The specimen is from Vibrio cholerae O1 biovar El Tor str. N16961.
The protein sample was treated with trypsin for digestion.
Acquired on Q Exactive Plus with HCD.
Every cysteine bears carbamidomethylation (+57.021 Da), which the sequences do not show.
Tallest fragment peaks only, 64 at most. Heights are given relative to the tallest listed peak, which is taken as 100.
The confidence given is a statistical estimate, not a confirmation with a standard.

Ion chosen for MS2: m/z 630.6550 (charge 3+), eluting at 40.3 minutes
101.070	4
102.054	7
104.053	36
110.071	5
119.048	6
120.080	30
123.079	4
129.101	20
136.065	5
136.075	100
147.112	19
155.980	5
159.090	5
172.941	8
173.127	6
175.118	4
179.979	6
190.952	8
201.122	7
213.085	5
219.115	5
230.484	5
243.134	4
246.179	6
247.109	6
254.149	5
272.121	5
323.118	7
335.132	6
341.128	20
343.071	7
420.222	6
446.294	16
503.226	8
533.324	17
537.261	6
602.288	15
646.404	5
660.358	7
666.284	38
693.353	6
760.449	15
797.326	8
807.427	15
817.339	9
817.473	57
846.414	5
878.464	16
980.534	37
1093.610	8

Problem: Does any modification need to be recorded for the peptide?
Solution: Yes, it bears oxidation on M1.

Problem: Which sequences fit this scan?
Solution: M(ox)VGAQYMLYGNLSSIVK
ID confidence: 99%

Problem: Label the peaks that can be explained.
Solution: immonium Q (101.070); immonium M (104.053); y(1)-H2O (129.101); immonium Y (136.075); y(1) (147.112); int. LS-CO (173.127); int. LS (201.122); a(2) (219.115); y(2) (246.179); b(2) (247.109); int. YGN (335.132); y(4) (446.294); b(5) (503.226); y(5) (533.324); b(6)-CH4SO (602.288); y(6) (646.404); b(6) (666.284); y(7) (760.449); b(7) (797.326); y(8) (817.473); b(8)-CH4SO (846.414); y(9) (980.534); y(10) (1093.610)

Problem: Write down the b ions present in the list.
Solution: b2, b5, b6 and b7.

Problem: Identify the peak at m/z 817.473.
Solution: The peak at m/z 817.473 is assigned to y(8), which represents the last 8 residues (GNLSSIVK), charge 1+.

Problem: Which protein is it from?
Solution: Penicillin-binding protein activator LpoB (VC_1894, Q9KQV4), residues 137 to 153.

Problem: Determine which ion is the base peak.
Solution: m/z 136.075 corresponds to immonium Y, i.e. the immonium ion of tyrosine.